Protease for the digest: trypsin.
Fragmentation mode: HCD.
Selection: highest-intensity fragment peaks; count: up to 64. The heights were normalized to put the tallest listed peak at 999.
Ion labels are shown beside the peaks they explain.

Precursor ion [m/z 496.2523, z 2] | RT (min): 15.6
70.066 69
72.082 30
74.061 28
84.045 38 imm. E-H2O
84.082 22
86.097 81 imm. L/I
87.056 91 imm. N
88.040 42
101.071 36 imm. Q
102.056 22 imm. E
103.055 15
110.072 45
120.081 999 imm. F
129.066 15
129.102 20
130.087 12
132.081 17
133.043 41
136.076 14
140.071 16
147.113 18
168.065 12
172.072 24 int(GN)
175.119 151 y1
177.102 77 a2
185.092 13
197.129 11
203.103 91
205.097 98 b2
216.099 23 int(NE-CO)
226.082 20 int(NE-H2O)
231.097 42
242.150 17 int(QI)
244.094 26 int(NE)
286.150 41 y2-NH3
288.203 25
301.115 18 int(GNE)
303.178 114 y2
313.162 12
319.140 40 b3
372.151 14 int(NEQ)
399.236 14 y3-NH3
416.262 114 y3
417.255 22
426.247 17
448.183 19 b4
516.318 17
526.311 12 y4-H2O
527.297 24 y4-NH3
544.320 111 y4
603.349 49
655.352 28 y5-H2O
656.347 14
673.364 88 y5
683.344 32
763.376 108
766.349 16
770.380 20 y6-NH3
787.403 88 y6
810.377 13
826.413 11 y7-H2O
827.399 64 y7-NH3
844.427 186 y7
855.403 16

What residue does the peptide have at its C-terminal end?
Arginine (R).

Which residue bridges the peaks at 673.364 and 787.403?
Taking the difference yields 114.039, in agreement with asparagine (N), residue mass 114.043.

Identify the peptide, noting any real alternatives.
FGNEQIQR (0.99)

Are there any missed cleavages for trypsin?
Missed sites: 0.

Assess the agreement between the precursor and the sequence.
The error is +1.8 ppm, given a calculated m/z of 496.2514.

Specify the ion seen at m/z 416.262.
The identity of the m/z 416.262 peak is y3: the last 3 residues (IQR), charge 1+.

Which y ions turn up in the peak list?
y1, y2, y3, y4, y5, y6 and y7.